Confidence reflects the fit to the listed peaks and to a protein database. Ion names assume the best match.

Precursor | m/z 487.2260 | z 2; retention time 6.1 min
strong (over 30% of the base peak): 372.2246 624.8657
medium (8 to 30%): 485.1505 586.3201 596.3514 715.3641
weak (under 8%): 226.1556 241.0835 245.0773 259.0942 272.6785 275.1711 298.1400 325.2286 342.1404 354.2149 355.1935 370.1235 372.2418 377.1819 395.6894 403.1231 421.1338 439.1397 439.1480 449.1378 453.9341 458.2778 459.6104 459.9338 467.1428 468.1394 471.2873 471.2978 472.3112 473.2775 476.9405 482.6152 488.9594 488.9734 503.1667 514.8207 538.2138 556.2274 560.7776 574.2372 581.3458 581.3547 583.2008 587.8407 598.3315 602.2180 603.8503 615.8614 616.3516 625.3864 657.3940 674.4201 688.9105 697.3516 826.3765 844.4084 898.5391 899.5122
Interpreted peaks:
241.0835	b2-H2O
259.0942	b2
275.1711	y2
354.2149	y3-H2O
355.1935	y3-NH3
370.1235	b3-H2O
372.2246	y3
471.2978	y4
485.1505	b4-H2O
503.1667	b4
586.3201	y5
697.3516	y6-H2O
715.3641	y6
844.4084	y7
Match: EEEDVPKQ - very high
Chemical formula: C40H64N10O18
Monoisotopic mass: 972.4400 Da
Precursor error: -2.6 ppm
Bond coverage: 6 of 7
From protein: Large ribosomal subunit protein bL12m (Mrpl12, Q9DB15)
Protein positions: 120-127
Taxon: Mus musculus
Precursor neutral mass: 972.437 Da

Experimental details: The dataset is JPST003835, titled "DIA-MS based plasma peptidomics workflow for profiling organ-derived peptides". The biological source of the sample is Mus musculus. Experimental condition: material: liver; extract: endogenous peptide extract. Digestion: none; peptides measured without protease treatment. The mass spectrometer was timsTOF HT.